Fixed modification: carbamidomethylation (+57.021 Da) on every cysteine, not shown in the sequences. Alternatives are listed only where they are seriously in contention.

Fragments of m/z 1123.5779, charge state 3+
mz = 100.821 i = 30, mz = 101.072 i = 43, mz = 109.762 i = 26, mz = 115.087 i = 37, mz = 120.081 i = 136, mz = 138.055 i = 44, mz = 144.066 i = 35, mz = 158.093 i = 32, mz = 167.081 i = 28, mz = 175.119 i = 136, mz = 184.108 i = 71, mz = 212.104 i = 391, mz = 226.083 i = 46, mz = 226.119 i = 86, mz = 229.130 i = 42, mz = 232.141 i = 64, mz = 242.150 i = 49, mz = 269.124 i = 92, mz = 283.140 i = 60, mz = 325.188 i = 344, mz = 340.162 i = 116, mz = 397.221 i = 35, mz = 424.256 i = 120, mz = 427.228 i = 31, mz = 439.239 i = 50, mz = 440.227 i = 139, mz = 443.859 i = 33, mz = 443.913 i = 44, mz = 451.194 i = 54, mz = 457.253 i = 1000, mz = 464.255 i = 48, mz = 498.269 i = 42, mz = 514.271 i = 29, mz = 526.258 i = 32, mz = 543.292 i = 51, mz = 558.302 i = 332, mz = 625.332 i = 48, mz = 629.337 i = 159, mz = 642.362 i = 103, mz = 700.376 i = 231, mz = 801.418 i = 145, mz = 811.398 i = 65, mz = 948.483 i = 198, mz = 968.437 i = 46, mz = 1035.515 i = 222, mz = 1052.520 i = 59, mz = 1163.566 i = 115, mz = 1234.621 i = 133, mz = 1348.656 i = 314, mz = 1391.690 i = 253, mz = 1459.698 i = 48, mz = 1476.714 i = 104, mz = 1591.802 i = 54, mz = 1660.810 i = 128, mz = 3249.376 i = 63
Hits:
#1 AFPNLVGGSADLQGPNAVALQNAQSFTAATPQGR, 0.90
Mods: none; Precursor error: +6.2 ppm; Explained intensity: 84%; Bond coverage: 16 of 33; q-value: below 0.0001; From protein: Transketolase (HMPREF9195_01906, A0AA87TEG7); Order not shown by the fragments: A1-L5, G7-V18, A19-L20, P31-Q32
Labelled peaks: 457.253 = y4, 212.104 = internal-PN, 325.188 = internal-PNL, 558.302 = y5, 1348.656 = y13, 700.376 = y7, 1035.515 = y10, 948.483 = y9, 629.337 = y6, 801.418 = y8, 440.227 = y4-17, 120.081 = imm. F, 175.119 = y1, 1234.621 = y12, 1660.810 = y16, 424.256 = internal-PNLV, 340.162 = internal-GPNA, 1163.566 = y11, 1476.714 = y14, 642.362 = b6, 269.124 = internal-GPN, 226.119 = internal-PQ, 184.108 = internal-PN-28, 232.141 = y2, 283.140 = internal-QGP, 1591.802 = b17-18, 543.292 = b5, 439.239 = y4-18, 242.150 = internal-LQ, 1459.698 = y14-17, 625.332 = b6-17, 101.072 = imm. Q, 229.130 = y4^2+, 158.093 = y1-17, 526.258 = b5-17, 427.228 = internal-ALQN

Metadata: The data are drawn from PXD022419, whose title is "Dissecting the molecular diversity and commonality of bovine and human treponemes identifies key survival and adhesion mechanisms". Experimental condition: material: cell pellet. The digesting enzyme was trypsin. Acquisition instrument: Q Exactive.